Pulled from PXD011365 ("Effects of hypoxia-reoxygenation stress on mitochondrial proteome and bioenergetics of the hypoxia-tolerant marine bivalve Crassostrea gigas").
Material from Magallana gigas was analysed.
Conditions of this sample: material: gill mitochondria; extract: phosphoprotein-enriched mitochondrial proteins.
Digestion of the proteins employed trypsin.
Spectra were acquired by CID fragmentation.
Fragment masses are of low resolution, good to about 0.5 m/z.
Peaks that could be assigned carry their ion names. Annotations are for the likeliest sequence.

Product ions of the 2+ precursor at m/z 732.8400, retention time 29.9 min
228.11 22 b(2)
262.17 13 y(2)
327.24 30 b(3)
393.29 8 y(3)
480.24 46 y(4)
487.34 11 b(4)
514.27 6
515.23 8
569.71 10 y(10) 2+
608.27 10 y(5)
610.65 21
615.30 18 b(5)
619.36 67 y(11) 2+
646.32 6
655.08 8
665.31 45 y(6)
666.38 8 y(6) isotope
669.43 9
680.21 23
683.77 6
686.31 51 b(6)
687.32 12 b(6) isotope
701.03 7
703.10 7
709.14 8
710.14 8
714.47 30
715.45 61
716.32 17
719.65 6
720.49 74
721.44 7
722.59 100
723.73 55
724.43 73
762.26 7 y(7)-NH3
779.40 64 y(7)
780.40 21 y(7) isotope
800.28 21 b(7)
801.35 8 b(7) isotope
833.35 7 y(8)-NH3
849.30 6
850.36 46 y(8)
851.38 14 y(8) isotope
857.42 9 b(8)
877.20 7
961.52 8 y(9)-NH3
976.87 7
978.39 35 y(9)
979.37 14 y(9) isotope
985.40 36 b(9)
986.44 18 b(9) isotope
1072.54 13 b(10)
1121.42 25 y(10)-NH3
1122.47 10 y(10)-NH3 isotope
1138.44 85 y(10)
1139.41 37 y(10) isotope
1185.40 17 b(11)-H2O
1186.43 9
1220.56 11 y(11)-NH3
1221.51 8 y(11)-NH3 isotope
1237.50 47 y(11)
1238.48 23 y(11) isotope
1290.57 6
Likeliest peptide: (cam)-VAVC(cam)QANGQSMSR
How sure: favoured